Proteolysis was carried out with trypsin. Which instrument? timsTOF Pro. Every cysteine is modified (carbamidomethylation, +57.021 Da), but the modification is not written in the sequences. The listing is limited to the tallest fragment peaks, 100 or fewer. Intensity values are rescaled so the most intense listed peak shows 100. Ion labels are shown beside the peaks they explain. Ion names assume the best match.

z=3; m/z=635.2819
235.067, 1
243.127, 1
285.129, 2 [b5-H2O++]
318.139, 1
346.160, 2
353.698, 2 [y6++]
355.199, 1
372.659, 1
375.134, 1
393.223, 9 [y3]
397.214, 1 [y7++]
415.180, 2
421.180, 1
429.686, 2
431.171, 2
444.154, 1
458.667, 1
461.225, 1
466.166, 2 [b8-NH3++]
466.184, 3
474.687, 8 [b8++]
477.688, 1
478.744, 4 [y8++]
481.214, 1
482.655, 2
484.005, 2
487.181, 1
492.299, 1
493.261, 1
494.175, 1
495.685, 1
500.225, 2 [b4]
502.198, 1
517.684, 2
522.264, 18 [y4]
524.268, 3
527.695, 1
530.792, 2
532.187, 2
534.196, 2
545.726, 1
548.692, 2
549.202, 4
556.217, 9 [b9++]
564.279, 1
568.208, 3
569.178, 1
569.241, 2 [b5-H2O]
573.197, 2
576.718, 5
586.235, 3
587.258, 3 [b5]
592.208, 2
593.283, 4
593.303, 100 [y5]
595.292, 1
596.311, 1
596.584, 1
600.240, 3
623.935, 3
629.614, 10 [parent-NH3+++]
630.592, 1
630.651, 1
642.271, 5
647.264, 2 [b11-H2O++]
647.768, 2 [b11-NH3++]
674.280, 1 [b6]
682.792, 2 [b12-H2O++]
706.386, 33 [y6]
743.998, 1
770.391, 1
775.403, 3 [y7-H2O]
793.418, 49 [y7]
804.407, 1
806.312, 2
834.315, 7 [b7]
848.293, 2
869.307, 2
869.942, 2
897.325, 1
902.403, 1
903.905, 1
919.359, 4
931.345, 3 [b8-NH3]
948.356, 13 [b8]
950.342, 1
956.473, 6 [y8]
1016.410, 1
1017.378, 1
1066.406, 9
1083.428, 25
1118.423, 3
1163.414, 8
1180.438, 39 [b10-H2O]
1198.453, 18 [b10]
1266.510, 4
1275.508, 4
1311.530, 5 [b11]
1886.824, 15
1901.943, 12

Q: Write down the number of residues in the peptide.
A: 16 residues.

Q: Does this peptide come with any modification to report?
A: Modifications to report: none.

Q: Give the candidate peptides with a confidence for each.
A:
- TNFHSSCNYSIAEFAR, probability 99%

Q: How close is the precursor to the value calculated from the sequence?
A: -4.2 ppm, based on a calculated m/z of 635.2846.

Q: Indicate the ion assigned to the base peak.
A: m/z 593.303 represents y5, namely the last 5 residues (AEFAR), charge 1+.

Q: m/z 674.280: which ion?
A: The annotation at m/z 674.280 is b6, which stands for the first 6 residues (TNFHSS), charge 1+.

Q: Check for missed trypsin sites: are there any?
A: Zero.